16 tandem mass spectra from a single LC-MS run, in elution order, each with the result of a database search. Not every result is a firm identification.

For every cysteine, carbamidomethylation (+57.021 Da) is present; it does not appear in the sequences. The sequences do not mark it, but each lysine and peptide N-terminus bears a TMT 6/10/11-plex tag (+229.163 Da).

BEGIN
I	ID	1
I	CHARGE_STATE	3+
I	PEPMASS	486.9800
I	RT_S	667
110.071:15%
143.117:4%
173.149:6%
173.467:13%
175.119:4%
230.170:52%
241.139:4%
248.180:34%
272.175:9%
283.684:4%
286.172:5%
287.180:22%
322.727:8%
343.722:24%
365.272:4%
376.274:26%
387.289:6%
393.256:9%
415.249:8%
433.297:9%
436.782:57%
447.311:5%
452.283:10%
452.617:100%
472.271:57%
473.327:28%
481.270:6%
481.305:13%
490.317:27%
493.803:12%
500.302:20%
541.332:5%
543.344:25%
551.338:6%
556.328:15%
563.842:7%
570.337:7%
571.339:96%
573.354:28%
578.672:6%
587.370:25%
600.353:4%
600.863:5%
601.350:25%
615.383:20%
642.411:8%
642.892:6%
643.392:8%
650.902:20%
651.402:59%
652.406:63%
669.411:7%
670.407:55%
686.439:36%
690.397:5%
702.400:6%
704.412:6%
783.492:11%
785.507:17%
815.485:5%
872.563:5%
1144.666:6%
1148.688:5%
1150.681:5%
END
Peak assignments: no ion series assigned
Call: unidentified

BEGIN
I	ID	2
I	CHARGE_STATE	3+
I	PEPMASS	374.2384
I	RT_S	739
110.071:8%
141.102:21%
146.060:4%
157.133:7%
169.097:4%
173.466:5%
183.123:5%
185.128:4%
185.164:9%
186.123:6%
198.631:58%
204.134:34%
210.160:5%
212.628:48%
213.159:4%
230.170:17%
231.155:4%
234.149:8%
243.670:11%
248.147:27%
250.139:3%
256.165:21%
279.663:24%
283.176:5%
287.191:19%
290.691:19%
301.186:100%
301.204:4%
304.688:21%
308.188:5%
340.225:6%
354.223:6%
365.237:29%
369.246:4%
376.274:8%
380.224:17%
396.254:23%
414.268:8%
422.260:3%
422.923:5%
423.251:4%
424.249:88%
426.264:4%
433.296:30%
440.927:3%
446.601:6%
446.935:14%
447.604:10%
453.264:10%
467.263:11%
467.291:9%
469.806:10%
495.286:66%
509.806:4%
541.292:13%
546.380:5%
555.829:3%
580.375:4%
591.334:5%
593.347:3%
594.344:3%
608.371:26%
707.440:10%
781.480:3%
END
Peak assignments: no ion series assigned
Call: unidentified

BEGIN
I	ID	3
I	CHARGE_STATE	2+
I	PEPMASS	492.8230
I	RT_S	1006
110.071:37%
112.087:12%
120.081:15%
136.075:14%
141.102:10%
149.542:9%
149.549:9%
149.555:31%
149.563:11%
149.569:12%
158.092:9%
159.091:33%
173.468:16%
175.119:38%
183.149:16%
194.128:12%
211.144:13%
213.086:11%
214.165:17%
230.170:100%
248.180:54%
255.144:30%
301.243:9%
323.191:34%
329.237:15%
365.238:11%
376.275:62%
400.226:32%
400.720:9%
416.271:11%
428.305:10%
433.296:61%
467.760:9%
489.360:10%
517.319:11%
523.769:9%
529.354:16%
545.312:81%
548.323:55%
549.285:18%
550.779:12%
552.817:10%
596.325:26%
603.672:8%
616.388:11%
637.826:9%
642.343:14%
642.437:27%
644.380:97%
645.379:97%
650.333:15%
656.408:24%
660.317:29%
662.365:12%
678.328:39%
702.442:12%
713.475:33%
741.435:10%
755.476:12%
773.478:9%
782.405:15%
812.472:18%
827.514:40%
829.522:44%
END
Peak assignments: Imm-R-NH3 112.09; y1-NH3 158.09; y1 175.12; tag ion 230.17; y2-NH3 255.14; a1 301.24; b1 329.24; b2 428.31; b3 529.35; b4 642.44; y6 656.41; b5 713.48
Call: VVTLAPR (leaning)

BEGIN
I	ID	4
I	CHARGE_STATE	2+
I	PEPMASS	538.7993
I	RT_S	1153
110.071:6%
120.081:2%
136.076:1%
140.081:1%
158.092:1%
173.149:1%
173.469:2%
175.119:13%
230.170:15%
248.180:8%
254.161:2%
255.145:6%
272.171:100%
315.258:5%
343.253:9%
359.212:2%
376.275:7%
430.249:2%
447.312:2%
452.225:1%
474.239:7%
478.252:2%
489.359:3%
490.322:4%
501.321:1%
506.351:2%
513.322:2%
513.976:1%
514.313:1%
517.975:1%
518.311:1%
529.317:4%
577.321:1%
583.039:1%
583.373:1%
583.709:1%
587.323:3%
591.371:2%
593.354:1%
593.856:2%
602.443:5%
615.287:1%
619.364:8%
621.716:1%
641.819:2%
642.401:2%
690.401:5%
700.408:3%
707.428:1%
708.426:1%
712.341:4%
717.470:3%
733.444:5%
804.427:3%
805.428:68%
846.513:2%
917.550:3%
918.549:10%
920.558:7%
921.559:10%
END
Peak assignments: Imm-F 120.08; y1-NH3 158.09; y1 175.12; tag ion 230.17; y2-H2O 254.16; y2-NH3 255.15; y2 272.17; a1 315.26; b1 343.25; b2 490.32; a3 591.37; b3 619.36; b4 690.40; b5 805.43
Call: IFEADPR (leaning)

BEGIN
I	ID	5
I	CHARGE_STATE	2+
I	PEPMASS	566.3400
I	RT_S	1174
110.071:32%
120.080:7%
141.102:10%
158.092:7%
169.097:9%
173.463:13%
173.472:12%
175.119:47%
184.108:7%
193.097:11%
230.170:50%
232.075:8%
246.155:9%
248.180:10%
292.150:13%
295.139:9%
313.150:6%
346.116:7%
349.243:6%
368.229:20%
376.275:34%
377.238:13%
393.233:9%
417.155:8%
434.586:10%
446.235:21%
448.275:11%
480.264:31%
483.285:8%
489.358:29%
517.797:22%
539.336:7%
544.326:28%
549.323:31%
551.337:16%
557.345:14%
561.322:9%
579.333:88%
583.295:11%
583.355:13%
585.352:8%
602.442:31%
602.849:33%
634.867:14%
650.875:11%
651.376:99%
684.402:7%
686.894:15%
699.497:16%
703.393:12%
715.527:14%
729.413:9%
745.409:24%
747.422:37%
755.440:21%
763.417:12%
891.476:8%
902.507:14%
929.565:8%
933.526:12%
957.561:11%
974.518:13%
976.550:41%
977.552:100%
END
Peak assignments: Imm-F 120.08; y1-NH3 158.09; y1 175.12; tag ion 230.17; a1 349.24; y3-NH3 368.23; b1 377.24; b2 448.28; b3 549.32; y5 583.36; y6 684.40; b5-H2O 729.41; b5 747.42; y7 755.44; a7 929.57; b7 957.56
Call: FATPTPLR (leaning)

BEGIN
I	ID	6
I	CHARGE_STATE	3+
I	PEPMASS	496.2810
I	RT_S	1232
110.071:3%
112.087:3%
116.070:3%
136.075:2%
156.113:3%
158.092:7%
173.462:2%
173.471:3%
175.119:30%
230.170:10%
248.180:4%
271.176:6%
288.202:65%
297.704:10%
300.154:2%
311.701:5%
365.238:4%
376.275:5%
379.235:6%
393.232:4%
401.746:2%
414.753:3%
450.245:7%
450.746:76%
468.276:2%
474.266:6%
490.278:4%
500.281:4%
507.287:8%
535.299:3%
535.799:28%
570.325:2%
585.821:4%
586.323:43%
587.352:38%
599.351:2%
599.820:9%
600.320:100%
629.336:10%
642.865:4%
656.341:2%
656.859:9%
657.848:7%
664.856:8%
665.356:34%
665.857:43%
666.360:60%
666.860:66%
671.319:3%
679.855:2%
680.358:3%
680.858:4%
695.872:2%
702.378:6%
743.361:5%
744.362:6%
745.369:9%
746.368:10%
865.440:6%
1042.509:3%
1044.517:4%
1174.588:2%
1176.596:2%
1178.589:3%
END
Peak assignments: no ion series assigned
Call: no confident match

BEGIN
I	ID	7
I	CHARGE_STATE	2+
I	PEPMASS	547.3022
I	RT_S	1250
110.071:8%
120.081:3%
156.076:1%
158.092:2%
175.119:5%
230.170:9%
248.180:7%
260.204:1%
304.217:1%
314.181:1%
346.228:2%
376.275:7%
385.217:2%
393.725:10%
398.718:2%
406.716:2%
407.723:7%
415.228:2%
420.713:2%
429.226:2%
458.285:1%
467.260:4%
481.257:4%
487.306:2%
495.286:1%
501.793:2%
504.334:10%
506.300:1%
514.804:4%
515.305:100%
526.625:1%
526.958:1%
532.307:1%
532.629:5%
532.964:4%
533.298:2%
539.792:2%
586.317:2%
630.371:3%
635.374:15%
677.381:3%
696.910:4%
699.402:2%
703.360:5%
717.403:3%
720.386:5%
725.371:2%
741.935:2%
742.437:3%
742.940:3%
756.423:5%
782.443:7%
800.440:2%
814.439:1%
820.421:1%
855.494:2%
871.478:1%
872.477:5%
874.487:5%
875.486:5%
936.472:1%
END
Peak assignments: y1-NH3 158.09; y1 175.12; tag ion 230.17; y3-NH3 314.18; precursor-CH4SO^2+ 515.31; b3-CH4SO 586.32; y5 630.37; y6-H2O 699.40; y6 717.40; b5-CH4SO 756.42; b5 820.42; b6-CH4SO 855.49
Call: M(ox)SWLGVR (leaning)

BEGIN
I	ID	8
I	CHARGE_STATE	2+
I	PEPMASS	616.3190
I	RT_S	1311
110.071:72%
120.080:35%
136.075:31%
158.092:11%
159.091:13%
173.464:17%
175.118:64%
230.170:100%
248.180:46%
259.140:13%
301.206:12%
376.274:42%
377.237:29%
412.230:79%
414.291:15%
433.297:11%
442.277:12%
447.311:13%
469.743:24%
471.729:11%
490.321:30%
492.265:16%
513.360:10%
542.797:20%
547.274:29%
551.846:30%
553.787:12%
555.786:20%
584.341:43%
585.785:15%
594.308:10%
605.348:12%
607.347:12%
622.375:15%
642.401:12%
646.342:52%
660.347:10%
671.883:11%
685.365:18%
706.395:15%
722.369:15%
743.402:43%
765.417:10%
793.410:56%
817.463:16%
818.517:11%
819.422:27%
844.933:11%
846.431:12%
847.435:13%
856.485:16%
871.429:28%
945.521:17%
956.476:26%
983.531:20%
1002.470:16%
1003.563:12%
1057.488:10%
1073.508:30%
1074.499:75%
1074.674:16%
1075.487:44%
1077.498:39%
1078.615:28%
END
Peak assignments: Imm-F 120.08; Imm-Y 136.08; y1-NH3 158.09; y1 175.12; tag ion 230.17; y2-NH3 259.14; b3 547.27; b4 646.34; y5 685.37; a5 765.42; b5 793.41; y7 871.43; b6 956.48
Call: MGEVFYTR (fairly confident)

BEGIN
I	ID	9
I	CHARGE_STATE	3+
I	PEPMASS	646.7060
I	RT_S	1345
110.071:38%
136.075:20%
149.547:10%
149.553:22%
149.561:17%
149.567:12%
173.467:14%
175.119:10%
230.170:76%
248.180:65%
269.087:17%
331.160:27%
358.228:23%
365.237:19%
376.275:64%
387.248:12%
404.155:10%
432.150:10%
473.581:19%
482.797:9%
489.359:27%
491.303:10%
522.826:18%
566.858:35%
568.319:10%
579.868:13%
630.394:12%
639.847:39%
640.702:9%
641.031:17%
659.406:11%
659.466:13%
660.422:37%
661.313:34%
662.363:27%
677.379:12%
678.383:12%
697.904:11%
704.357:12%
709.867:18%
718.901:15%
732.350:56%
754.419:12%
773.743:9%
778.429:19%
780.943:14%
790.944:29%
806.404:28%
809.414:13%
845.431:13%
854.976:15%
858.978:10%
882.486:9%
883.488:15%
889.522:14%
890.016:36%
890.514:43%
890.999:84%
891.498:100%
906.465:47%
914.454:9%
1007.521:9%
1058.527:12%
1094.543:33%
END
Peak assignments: tag ion 230.17; b1 358.23; y1 376.28; y2 489.36; y6^2+ 566.86; b6^2+ 639.85; precursor-H2O^3+ 640.70; precursor-NH3^3+ 641.03; y4 660.42; y8^2+ 697.90; y9^2+ 790.94; b4 806.40
Call: QWFDKDGNLK (fairly confident)

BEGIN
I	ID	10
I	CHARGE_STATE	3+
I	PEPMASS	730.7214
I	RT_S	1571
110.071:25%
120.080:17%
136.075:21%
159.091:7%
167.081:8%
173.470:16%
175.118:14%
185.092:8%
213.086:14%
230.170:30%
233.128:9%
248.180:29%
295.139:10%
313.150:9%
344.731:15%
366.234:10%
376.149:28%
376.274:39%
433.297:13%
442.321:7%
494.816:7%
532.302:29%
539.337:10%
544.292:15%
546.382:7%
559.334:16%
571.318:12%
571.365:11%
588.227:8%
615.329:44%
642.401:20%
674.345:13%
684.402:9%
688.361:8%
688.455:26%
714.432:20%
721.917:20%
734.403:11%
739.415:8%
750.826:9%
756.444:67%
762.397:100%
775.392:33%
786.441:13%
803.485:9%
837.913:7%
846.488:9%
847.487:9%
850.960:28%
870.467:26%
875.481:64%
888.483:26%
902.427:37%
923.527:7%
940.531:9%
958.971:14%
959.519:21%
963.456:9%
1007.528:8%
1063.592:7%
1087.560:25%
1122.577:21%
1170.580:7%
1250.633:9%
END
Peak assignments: Imm-Y 136.08; y1 175.12; tag ion 230.17; PSQ-H2O internal 295.14; PSQ internal 313.15; b2 442.32; b3 571.37; b4 642.40; y6 688.36; b5-NH3 739.42; b5 756.44; y7 775.39; y8-H2O 870.47; y8 888.48; b7 940.53; y9 959.52; y10 1122.58; y11 1250.63
Call: VIEANPSQYALSEAEIAR (confident)

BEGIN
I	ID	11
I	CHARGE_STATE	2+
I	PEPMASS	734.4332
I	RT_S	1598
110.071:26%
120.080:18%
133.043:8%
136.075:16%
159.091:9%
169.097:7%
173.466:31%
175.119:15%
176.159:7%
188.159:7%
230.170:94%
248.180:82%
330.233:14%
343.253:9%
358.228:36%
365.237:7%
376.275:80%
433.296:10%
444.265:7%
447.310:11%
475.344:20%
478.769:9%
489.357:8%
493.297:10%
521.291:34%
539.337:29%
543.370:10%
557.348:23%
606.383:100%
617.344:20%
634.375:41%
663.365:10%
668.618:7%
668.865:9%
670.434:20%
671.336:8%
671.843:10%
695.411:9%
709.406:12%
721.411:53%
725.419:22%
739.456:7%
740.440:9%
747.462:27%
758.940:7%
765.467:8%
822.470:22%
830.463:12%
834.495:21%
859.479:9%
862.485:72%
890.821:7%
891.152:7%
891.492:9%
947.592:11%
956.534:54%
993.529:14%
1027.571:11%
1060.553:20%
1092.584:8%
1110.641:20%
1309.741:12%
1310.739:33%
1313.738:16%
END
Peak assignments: no ion series assigned
Call: unidentified

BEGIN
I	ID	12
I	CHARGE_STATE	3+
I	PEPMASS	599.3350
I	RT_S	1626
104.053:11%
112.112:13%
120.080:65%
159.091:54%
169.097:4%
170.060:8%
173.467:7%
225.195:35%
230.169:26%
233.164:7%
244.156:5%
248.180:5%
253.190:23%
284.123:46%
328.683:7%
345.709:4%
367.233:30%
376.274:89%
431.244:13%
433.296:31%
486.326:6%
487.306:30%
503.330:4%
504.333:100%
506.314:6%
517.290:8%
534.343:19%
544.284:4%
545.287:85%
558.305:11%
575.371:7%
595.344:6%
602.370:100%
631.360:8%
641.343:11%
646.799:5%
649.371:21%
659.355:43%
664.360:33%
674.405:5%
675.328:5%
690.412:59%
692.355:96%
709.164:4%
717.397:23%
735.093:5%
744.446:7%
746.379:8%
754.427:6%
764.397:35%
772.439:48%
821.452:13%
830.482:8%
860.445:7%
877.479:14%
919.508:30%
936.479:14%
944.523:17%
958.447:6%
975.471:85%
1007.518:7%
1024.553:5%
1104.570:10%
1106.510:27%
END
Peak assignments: Imm-F 120.08; tag ion 230.17; y1 376.27; y2 433.30; y3 534.34; b3 558.31; y4-H2O 631.36; b4-H2O 641.34; y4 649.37; b4 659.36; y11-H2O^2+ 717.40; a5 744.45; y5-H2O 746.38; b5-H2O 754.43; y5 764.40; b5 772.44; y6 877.48; b6 919.51; y7-NH3 1007.52; y7 1024.55
Call: DVNTLFIDDTGK (fairly confident)
Likely interfering peptide: SNNFPADMWQK (3+), giving b2 431.24; y2 504.33; b3 545.29; y3 690.41; b4 692.36; y4 821.45; b6 860.45; y5 936.48; b7 975.47; y7 1104.57; b8 1106.51

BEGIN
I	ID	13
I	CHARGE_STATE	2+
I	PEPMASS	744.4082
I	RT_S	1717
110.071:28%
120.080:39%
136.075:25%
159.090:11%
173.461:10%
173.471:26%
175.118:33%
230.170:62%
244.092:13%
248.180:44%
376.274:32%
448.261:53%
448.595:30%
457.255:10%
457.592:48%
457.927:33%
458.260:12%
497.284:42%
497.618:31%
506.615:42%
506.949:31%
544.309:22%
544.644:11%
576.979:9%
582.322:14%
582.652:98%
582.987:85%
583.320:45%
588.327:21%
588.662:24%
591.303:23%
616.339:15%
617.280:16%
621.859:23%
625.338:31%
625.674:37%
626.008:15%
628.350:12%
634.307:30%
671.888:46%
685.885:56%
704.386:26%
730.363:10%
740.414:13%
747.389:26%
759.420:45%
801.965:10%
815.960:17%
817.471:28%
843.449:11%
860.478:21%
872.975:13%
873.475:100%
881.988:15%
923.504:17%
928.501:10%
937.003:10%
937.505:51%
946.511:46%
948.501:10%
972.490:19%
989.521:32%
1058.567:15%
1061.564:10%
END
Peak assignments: no ion series assigned
Call: unassigned

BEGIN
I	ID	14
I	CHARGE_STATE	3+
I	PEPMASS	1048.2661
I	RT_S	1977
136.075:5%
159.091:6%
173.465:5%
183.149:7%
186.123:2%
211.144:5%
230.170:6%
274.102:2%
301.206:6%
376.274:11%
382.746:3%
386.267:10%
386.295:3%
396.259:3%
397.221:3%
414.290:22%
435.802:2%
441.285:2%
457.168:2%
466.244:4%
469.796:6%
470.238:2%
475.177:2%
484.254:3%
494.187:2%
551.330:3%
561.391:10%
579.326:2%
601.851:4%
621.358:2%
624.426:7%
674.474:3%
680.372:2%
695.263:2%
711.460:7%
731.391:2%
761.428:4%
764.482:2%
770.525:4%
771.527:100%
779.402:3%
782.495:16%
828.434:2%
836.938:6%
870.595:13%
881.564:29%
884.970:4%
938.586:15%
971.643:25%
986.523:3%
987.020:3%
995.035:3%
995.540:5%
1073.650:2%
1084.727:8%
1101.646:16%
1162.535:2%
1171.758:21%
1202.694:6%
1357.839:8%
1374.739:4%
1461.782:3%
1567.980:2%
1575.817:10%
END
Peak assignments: no ion series assigned
Call: unassigned

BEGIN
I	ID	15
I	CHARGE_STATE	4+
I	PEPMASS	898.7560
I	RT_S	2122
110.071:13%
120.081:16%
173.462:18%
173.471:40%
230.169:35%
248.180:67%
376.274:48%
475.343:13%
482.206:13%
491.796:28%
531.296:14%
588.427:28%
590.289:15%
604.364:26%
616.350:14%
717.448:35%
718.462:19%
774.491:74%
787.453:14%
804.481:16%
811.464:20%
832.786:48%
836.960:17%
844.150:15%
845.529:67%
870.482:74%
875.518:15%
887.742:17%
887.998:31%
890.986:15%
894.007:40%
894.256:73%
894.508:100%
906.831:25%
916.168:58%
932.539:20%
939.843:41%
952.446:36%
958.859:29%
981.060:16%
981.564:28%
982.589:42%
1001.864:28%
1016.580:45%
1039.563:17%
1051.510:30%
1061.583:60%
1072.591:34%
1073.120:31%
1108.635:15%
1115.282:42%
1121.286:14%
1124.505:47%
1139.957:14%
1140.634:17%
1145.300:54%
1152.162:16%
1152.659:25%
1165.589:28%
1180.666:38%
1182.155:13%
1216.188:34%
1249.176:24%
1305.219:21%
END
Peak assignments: no ion series assigned
Call: unidentified

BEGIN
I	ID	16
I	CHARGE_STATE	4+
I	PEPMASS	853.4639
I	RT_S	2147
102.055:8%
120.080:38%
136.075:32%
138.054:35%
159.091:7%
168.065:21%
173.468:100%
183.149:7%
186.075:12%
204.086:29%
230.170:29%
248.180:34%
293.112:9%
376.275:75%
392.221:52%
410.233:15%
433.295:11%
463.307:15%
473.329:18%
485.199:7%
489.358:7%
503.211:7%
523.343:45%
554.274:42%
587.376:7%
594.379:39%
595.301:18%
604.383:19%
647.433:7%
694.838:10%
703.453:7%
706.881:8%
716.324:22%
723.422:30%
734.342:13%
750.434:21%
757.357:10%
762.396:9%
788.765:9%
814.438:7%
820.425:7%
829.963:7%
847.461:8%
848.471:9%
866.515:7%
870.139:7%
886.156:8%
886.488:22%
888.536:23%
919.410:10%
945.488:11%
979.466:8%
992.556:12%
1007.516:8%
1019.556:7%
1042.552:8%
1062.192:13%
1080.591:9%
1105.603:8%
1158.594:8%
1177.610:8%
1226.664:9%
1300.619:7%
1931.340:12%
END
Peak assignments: no ion series assigned
Call: none found

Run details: The sample originates from Thermochaetoides thermophila. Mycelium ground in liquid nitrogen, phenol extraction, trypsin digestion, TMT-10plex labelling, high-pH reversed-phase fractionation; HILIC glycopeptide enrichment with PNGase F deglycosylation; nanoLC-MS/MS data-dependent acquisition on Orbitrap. Recorded for this sample: strain: CGMCC 3.17990; material: mycelium; medium: CCM medium; time: 3 days growth; temperature: 30, 50 and 55 °C mixed in one TMT set; fraction: 12. enzyme=trypsin. Spectra from Q Exactive Plus, fragmentation method HCD.